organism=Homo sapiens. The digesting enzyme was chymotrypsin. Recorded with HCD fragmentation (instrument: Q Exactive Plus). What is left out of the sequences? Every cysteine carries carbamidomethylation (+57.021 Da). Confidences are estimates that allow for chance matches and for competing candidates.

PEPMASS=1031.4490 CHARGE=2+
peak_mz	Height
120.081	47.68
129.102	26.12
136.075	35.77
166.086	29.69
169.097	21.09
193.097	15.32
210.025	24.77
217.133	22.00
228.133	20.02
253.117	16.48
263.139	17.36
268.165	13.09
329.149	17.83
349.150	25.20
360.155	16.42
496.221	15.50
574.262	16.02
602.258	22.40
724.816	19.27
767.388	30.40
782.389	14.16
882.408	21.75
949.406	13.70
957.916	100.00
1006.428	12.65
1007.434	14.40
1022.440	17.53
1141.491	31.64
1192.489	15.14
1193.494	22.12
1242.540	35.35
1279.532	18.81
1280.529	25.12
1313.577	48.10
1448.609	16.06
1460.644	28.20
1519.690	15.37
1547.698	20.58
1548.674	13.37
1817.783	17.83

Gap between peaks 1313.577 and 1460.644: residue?
Gap 147.067: phenylalanine (F), residue mass 147.068.

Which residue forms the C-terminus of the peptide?
Phenylalanine, F.

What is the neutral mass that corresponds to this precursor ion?
Taking the proton mass 1.00728 off the m/z and then multiplying by 2 gives 2060.883 Da.

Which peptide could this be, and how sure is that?
FPN[Deamidated]GNAFATGSDDATCRLF 95%

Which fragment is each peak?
{"imm F": 120.081, "y1": 166.086, "a2": 217.133, "b3": 360.155, "a6": 574.262, "b6": 602.258, "y6": 767.388, "y7": 882.408, "y18-NH3 2+": 949.406, "y18 2+": 957.916, "p-H2O 2+": 1022.440, "y10": 1141.491, "y11": 1242.540, "y12": 1313.577, "y13": 1460.644, "y17": 1817.783}

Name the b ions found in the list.
b3 and b6.